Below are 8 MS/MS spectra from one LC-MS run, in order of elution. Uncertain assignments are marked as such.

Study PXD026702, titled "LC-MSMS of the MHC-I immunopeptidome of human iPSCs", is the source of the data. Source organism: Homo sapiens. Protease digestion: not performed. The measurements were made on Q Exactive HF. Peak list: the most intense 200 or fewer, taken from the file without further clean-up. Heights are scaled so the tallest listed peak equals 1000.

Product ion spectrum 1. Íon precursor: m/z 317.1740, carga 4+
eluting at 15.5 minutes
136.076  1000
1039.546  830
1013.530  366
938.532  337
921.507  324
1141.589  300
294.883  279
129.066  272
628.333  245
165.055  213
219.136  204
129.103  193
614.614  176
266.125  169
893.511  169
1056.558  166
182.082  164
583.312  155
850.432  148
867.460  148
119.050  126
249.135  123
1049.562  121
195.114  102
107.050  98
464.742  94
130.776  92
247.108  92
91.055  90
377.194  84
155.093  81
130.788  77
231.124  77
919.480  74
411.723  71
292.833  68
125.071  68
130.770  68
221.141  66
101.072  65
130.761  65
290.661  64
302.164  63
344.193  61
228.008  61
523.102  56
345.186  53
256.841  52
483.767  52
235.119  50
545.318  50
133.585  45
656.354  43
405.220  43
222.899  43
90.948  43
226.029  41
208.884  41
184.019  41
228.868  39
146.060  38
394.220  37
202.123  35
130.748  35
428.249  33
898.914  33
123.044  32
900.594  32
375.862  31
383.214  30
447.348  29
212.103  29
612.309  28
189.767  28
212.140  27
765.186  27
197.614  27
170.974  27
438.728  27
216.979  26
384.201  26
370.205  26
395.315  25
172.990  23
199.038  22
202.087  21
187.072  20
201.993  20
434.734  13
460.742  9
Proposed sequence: KHQPHKVTQY
Confidence: 98%
Calculated mass: 1264.6677 Da
What each peak is: 101.072 [immonium Q], 125.071 [b2-NH3 2+], 133.585 [b2 2+], 136.076 [immonium Y], 182.082 [y1], 197.614 [b3 2+], 249.135 [b2-NH3], 370.205 [b6-NH3 2+], 377.194 [b3-NH3], 394.220 [b3], 428.249 [b7 2+], 628.333 [b5], 938.532 [b8-H2O]

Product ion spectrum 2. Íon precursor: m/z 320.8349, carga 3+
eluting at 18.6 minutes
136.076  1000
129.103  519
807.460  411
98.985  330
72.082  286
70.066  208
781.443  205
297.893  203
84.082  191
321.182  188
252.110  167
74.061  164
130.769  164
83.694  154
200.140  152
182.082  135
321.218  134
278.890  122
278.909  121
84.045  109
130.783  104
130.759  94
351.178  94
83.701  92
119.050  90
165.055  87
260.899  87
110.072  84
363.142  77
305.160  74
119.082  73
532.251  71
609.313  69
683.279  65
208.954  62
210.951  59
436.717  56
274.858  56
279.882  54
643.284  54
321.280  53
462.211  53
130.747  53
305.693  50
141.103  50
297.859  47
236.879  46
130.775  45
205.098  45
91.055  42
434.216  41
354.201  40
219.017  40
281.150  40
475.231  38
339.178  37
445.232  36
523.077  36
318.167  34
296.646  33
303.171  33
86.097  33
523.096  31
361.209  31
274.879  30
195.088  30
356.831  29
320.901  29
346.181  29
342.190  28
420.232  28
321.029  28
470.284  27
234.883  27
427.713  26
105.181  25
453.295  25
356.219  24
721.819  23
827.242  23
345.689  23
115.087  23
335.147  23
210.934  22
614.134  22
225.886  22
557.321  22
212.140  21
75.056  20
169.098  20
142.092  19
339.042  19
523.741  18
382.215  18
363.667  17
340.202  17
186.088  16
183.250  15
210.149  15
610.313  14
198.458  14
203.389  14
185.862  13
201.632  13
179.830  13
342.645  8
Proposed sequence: AKTQGGHVY
Confidence: 99%
Calculated mass: 959.4825 Da
What each peak is: 72.082 [immonium V], 74.061 [immonium T], 84.045 [immonium Q-NH3], 84.082 [immonium K-NH3], 110.072 [immonium H], 136.076 [immonium Y], 142.092 [b3-H2O 2+], 182.082 [y1], 200.140 [b2], 252.110 [int(GGH)], 281.150 [y2], 351.178 [int(GGHV)], 436.717 [y8-NH3 2+], 445.232 [y8 2+], 475.231 [y4], 532.251 [y5], 643.284 [y6-NH3]

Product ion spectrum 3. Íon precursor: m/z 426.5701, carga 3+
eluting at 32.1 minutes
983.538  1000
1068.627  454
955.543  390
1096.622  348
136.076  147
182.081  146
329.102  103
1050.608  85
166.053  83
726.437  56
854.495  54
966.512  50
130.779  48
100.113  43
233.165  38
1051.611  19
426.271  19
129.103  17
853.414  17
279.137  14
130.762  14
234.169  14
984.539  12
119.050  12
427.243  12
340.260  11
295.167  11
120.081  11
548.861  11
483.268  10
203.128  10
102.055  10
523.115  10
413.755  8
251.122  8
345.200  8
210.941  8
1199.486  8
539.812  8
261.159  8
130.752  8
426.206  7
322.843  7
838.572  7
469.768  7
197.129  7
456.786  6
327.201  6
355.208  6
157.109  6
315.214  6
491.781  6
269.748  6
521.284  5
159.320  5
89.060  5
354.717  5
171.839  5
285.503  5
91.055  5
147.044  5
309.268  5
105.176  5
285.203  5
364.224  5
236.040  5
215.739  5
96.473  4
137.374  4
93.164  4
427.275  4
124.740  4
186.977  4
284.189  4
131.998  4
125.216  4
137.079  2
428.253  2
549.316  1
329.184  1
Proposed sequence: RKIGRDQELY
Confidence: 90%
Calculated mass: 1276.6888 Da
Protein's organism: Homo sapiens
What each peak is: 102.055 [immonium E], 136.076 [immonium Y], 137.079 [immonium Y isotope], 182.081 [y1], 285.203 [b2], 295.167 [y2], 354.717 [b6-H2O 2+], 355.208 [b6-NH3 2+], 483.268 [b8-H2O 2+], 539.812 [b9-H2O 2+], 726.437 [b6], 854.495 [b7], 955.543 [a8], 966.512 [b8-NH3], 983.538 [b8], 984.539 [b8 isotope], 1068.627 [a9], 1096.622 [b9]

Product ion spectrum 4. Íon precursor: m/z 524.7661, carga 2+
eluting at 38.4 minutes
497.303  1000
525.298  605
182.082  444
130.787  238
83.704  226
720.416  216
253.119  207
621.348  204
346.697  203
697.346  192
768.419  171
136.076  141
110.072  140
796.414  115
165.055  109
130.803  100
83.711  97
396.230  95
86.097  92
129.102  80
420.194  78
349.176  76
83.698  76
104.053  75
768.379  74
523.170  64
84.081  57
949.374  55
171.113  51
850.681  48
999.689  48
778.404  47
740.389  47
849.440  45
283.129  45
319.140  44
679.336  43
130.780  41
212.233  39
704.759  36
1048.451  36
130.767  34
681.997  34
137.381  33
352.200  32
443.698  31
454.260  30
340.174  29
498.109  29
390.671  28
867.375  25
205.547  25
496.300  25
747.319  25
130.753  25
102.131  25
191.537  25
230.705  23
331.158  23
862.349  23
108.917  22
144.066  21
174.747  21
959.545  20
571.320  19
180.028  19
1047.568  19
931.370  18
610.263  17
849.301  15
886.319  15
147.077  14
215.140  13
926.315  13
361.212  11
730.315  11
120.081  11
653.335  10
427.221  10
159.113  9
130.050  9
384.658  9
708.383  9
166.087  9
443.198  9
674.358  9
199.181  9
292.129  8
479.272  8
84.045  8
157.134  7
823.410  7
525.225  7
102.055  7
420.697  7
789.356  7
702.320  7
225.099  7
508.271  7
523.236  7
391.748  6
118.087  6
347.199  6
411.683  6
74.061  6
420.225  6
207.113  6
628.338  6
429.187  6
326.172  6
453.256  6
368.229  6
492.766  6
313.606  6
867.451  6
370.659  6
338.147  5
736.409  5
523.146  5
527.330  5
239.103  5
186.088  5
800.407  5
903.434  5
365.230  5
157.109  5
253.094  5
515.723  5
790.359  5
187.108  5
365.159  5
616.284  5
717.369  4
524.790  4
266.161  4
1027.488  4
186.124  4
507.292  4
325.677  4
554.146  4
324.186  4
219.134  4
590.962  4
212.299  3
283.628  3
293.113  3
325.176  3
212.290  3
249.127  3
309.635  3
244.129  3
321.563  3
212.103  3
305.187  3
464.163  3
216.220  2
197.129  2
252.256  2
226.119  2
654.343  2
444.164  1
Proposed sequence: HKVNSMVAY
Confidence: 75%
Could also be: HIPYWVAY, probability 15%
What each peak is (best match): 84.081 [immonium K-NH3], 104.053 [immonium M], 110.072 [immonium H], 136.076 [immonium Y], 182.082 [y1], 253.119 [y2], 266.161 [b2], 340.174 [b6-H2O 2+], 349.176 [b6 2+], 365.230 [b3], 479.272 [b4], 679.336 [b6-H2O], 697.346 [b6], 768.419 [a7], 778.404 [b7-H2O], 796.414 [b7], 849.440 [b8-H2O], 867.451 [b8]

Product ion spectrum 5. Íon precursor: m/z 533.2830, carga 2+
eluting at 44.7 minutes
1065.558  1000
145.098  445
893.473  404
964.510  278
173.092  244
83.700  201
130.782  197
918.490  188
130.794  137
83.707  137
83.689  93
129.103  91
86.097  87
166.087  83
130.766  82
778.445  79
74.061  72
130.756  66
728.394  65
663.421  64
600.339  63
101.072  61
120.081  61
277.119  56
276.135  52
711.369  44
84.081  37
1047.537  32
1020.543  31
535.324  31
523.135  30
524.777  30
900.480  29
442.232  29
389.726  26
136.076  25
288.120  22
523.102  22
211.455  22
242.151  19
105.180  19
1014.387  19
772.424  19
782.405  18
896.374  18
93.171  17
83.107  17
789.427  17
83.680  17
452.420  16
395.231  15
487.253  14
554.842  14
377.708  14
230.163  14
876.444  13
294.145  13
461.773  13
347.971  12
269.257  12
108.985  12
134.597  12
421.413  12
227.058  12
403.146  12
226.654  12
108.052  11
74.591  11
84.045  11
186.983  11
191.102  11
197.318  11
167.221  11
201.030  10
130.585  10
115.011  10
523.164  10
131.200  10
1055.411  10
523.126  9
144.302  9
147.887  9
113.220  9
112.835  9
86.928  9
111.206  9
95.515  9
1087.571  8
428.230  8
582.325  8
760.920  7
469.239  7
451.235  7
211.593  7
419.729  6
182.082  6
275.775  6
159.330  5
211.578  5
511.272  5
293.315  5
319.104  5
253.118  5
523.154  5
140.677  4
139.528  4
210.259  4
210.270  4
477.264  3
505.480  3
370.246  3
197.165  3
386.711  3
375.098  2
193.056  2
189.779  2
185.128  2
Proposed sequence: TADDKKLQF
Confidence: 99%
Calculated mass: 1064.5502 Da
Protein's organism: Homo sapiens
What each peak is: 74.061 [a1], 84.045 [immonium Q-NH3], 84.081 [immonium K-NH3], 86.097 [immonium L/I], 101.072 [immonium Q], 120.081 [immonium F], 145.098 [a2], 166.087 [y1], 173.092 [b2], 242.151 [int(LQ)], 276.135 [y2-H2O], 277.119 [y2-NH3], 288.120 [b3], 294.145 [y2], 370.246 [int(KLQ)], 377.708 [b7-H2O 2+], 386.711 [b7 2+], 389.726 [y6 2+], 403.146 [b4], 442.232 [b8-NH3 2+], 487.253 [int(DDKK)], 535.324 [y4], 663.421 [y5], 772.424 [b7], 778.445 [y6], 876.444 [y7-NH3], 893.473 [y7], 900.480 [b8], 964.510 [y8], 1065.558 [p]

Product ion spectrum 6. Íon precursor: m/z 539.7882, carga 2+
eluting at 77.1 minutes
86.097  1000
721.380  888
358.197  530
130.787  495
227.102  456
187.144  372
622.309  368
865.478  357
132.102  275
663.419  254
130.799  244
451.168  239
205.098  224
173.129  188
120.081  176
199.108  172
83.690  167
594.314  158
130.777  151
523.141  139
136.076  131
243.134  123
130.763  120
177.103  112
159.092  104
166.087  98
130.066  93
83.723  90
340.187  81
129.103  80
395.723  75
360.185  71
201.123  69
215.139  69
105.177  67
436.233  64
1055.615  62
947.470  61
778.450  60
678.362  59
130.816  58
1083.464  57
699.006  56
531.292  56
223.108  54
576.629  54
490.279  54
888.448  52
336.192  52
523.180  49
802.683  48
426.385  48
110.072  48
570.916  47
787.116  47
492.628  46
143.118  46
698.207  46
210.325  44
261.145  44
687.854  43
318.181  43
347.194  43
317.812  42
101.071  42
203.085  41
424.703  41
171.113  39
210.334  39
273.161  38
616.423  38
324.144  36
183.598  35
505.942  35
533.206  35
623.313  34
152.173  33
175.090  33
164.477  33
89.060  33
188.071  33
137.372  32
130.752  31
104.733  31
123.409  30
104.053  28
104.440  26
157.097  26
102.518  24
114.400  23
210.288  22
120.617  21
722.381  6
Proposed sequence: GLQHWVPEL
Confidence: 99%
Calculated mass: 1077.5607 Da
Protein's organism: Homo sapiens
What each peak is: 86.097 [immonium L/I], 101.071 [immonium Q], 110.072 [immonium H], 132.102 [y1], 143.118 [a2], 159.092 [immonium W], 171.113 [b2], 243.134 [y2-H2O], 261.145 [y2], 340.187 [y3-H2O], 358.197 [y3], 436.233 [b4], 594.314 [a5], 622.309 [b5], 623.313 [b5 isotope], 721.380 [b6], 722.381 [b6 isotope], 947.470 [b8]

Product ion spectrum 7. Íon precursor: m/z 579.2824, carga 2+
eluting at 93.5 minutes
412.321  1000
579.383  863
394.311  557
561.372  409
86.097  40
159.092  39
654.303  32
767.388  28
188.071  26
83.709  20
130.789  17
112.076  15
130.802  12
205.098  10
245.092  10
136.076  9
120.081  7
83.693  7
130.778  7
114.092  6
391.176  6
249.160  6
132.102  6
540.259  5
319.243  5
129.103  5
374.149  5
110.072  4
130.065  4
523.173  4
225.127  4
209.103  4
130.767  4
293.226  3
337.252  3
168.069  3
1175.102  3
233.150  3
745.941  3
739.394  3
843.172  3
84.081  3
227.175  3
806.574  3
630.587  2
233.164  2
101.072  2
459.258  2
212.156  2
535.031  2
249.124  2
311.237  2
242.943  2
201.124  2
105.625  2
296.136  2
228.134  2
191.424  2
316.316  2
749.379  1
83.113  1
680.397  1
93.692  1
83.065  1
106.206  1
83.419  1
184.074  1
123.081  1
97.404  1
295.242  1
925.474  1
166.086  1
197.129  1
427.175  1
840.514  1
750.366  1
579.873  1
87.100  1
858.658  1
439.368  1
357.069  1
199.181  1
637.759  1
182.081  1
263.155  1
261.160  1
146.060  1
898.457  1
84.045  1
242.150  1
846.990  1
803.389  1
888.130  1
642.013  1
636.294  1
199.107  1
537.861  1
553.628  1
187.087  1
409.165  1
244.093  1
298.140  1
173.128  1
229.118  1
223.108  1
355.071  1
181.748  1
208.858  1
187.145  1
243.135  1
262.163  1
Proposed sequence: HASMLNIWW
Confidence: 90%
Calculated mass: 1156.5488 Da
Protein's organism: Homo sapiens
What each peak is: 86.097 [immonium L/I], 87.100 [immonium L/I isotope], 110.072 [immonium H], 159.092 [immonium W], 187.087 [y1-H2O], 205.098 [y1], 209.103 [b2], 296.136 [b3], 391.176 [y2], 409.165 [b4-H2O], 427.175 [b4], 540.259 [b5], 636.294 [b6-H2O], 654.303 [b6], 739.394 [a7], 749.379 [b7-H2O], 750.366 [b7-NH3], 767.388 [b7]

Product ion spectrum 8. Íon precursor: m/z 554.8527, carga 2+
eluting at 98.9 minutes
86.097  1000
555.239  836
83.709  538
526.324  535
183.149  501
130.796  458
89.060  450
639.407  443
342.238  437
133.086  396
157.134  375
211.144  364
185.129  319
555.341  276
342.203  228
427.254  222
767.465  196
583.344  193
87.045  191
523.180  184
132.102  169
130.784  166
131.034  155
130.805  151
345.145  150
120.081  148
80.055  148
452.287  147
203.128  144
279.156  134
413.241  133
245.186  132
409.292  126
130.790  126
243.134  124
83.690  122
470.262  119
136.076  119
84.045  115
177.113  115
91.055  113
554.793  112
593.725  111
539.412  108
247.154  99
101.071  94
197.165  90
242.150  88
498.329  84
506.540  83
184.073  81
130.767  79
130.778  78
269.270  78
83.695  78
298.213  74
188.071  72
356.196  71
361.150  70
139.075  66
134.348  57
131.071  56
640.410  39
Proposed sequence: ALIEVLQPLI
Confidence: 99%
Calculated mass: 1107.6903 Da
Protein's organism: Homo sapiens
What each peak is: 84.045 [immonium E-H2O], 86.097 [immonium L/I], 101.071 [immonium Q], 132.102 [y1], 157.134 [a2], 185.129 [b2], 245.186 [y2], 298.213 [b3], 342.203 [int(IEV)], 342.238 [y3], 427.254 [b4], 452.287 [y4-H2O], 470.262 [int(EVLQ)], 498.329 [a5], 526.324 [b5], 639.407 [b6], 640.410 [b6 isotope], 767.465 [b7]